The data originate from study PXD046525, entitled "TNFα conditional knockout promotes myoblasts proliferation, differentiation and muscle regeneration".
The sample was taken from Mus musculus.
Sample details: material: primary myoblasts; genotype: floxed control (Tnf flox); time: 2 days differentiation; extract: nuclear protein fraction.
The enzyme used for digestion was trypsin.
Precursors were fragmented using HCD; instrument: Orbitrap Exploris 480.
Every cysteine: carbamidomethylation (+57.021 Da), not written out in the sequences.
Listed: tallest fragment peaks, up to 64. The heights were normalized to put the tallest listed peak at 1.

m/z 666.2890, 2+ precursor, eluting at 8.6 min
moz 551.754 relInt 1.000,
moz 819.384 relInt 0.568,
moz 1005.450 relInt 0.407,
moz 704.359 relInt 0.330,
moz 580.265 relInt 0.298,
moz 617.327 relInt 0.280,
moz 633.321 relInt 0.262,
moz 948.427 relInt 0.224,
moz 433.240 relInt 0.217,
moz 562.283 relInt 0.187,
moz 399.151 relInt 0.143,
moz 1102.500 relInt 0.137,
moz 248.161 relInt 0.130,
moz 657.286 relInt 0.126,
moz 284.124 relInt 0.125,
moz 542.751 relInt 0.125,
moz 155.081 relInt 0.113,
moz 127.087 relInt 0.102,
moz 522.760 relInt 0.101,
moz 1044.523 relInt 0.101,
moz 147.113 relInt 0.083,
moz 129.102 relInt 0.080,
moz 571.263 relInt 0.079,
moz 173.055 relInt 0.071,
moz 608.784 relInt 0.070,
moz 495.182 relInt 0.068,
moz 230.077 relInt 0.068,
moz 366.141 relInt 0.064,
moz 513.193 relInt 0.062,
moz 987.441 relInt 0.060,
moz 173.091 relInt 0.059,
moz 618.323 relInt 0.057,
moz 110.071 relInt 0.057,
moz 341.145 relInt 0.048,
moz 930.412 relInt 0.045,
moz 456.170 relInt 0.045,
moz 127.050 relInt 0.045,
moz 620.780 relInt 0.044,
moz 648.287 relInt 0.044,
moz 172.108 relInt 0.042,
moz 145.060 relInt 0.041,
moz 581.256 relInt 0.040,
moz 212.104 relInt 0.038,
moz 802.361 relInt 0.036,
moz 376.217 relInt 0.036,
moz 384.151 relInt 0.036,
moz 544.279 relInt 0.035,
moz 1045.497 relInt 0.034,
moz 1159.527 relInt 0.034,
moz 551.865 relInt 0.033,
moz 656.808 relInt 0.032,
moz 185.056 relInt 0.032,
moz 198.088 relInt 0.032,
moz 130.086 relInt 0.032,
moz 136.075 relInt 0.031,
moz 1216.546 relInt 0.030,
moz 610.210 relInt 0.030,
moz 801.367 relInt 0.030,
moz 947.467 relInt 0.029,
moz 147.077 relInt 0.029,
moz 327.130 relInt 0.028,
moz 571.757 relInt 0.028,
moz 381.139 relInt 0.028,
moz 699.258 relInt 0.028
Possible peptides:
- N(deam)GGPGEDAAEGQTK, probability 99%
Molecular formula: C52H82N16O25
Calculated monoisotopic mass: 1330.5637 Da
Precursor mass error: -0.2 ppm
Share of listed intensity explained: 81%
Bonds covered: 13 of 13
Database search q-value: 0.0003
Protein match: Cell growth-regulating nucleolar protein (Lyar, Q08288)
Residues: 260-273
Organism: Mus musculus
Marked peaks: y11++ (551.75), y8+ (819.38), y10+ (1005.45), y7+ (704.36), y12++ (580.27), y6+ (633.32), y9+ (948.43), y4+ (433.24), y5+ (562.28), int PGED (399.15), y11+ (1102.50), y2+ (248.16), precursor-H2O++ (657.29), int PGE (284.12), y11-H2O++ (542.75), int GP (155.08), int GP-CO (127.09), y1+ (147.11), y1-H2O+ (129.10), y12-H2O++ (571.26), b2+ (173.06), b6-H2O+ (495.18), b3+ (230.08), b5-H2O+ (366.14), b6+ (513.19), y10-H2O+ (987.44), int GPGE (341.15), y9-H2O+ (930.41), a2+ (145.06), int GGP (212.10), y8-NH3+ (802.36), y3+ (376.22), b5+ (384.15), y12+ (1159.53), y1-NH3+ (130.09), y13+ (1216.55), b7-H2O+ (610.21), y8-H2O+ (801.37), b4+ (327.13), y12-NH3++ (571.76), b8+ (699.26)